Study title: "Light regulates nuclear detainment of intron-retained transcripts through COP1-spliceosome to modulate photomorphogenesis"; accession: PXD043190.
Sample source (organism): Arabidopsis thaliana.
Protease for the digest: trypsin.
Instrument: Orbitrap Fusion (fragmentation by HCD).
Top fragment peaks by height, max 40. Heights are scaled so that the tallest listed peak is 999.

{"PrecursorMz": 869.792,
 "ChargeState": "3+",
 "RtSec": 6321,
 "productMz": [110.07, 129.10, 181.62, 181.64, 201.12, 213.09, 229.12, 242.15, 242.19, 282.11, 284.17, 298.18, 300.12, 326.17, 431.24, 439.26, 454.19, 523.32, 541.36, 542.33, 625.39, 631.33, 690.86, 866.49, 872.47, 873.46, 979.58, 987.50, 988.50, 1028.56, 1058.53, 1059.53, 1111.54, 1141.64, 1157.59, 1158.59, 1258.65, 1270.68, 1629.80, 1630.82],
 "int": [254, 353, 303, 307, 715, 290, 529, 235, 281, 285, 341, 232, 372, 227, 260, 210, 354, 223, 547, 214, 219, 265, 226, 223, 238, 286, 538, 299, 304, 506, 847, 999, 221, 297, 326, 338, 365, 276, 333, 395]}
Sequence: EVLKAPLDLPDSATVADLQEAFHK
Confidence: high, 90%
Modified residues: none; Molecular formula: C117H187N29O38; Calculated mass: 2606.3592 Da; Matched intensity: 61%; Neutral mass: 2606.354 Da
Explained peaks: {"284.17": "y2 +HK", "431.24": "y3 +F", "631.33": "y5 +EA", "872.47": "y7 +LQ", "987.50": "y8 +D", "1058.53": "y9 +A", "1157.59": "y10 +V", "1258.65": "y11 +T", "229.12": "b2 +EV", "866.49": "b8", "979.58": "b9 +L", "129.10": "y1-H2O", "523.32": "b5-H2O", "201.12": "a2", "282.11": "PDS-H2O internal", "300.12": "PDS internal", "326.17": "PLD internal", "439.26": "PLDL internal", "110.07": "immonium H", "988.50": "y8 13C", "1059.53": "y9 13C", "1158.59": "y10 13C"}